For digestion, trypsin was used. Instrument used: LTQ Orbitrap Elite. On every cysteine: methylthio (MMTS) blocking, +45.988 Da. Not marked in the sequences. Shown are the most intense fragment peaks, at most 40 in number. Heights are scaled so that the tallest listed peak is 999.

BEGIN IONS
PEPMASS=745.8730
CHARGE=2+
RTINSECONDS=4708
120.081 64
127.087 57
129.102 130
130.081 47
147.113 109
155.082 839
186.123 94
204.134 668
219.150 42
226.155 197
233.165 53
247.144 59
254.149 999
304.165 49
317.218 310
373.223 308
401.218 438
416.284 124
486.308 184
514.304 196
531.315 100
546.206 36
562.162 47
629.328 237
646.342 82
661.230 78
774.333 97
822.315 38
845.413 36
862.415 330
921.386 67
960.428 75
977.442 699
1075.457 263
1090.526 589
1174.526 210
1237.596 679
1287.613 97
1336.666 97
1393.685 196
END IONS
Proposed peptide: PGVFLDSEDDVIGK
How sure: 0.99
Modified residues: none
Error: +0.9 ppm
Matched intensity: 94%
Peak identities: 254.149 -> b3, 155.082 -> b2, 977.442 -> y9, 1237.596 -> y11, 204.134 -> y2, 1090.526 -> y10, 401.218 -> b4, 862.415 -> y8, 317.218 -> y3, 373.223 -> a4, 1075.457 -> b10, 629.328 -> b6, 1174.526 -> b11, 226.155 -> a3, 514.304 -> b5, 1393.685 -> y13, 486.308 -> a5, 129.102 -> y1-H2O, 416.284 -> y4, 147.113 -> y1, 531.315 -> y5, 1336.666 -> y12, 1287.613 -> b12, 186.123 -> y2-H2O, 646.342 -> y6, 960.428 -> b9, 120.081 -> imm. F, 247.144 -> VF internal, 127.087 -> a2, 304.165 -> GVF internal, 219.150 -> VF-CO internal